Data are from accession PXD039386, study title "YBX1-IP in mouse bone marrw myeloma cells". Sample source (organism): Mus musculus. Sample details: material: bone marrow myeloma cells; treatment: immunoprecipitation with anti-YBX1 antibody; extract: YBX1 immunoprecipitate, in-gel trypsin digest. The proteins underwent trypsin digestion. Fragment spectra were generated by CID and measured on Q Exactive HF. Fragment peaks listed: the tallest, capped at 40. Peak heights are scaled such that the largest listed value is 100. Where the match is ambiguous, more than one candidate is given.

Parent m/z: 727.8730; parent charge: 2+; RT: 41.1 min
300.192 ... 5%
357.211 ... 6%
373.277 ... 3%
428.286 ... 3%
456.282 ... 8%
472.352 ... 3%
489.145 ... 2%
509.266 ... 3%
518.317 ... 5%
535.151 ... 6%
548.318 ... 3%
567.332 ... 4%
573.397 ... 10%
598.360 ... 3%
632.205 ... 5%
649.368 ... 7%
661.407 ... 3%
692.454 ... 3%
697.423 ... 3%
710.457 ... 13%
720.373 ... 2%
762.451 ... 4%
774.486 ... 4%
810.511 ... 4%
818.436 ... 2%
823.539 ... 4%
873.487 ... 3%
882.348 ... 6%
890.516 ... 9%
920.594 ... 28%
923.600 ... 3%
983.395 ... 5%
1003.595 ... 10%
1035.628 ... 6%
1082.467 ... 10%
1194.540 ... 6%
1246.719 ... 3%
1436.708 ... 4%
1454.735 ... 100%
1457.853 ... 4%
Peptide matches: {"C[Pyro-carbamidomethyl]EFDPLHTVLLK": "70%"}
Fragment annotation: 373.277: y3 | 472.352: y4 | 518.317: y9++ | 535.151: b4 | 548.318: int. PLHTV | 573.397: y5 | 632.205: b5 | 661.407: int. PLHTVL | 692.454: y6-H2O | 710.457: y6 | 823.539: y7 | 882.348: b7 | 920.594: y8 | 983.395: b8 | 1035.628: y9 | 1082.467: b9 | 1454.735: p